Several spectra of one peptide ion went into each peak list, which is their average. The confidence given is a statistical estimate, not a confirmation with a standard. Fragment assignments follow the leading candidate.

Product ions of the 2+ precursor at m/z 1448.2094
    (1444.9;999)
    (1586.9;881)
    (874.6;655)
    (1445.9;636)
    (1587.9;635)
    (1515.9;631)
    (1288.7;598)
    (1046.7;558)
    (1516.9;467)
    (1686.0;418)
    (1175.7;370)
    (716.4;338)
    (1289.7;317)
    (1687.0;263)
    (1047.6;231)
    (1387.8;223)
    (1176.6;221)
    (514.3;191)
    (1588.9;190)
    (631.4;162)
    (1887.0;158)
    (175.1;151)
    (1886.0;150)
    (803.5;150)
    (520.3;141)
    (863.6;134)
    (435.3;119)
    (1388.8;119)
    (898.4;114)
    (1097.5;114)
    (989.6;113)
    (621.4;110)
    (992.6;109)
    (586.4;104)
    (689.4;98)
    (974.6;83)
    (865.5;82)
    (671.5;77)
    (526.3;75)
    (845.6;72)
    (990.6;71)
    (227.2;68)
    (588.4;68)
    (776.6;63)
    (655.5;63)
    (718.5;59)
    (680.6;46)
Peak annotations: y3 +EMR at 435.3, y7 at 803.5, y8 +A at 874.6, y9 +D at 989.6, y10 +G at 1046.7, y11 +E at 1175.7, y12 +L at 1288.7, y13 +V at 1387.8, y14 +G at 1444.9, y15 +A at 1515.9, y16 +A at 1586.9, y17 +V at 1686.0, y19 +SL at 1886.0, b5 at 520.3, b6 +T at 621.4, b10 at 1097.5, b7-H2O at 716.4, b8-H2O at 863.6, b9-H2O at 992.6, a2 or y1 at 175.1, y9 isotope at 990.6, y10 isotope at 1047.6, y11 isotope at 1176.6, y12 isotope at 1289.7, y13 isotope at 1388.8, y14 isotope at 1445.9, y15 isotope at 1516.9, y16 isotope at 1587.9, y17 isotope at 1687.0, y19 isotope at 1887.0
Possible identities:
* SDDMATLFESLVAAGVLEGDAALLAEMR - 0.99
Modifications: none | Molecular formula: C124H203N31O44S2 | Theoretical neutral mass: 2894.4042 Da | Matched intensity: 86%

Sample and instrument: This one is from Zea mays. MS/MS fragmentation: HCD. Fragment tolerance: 0.5 m/z.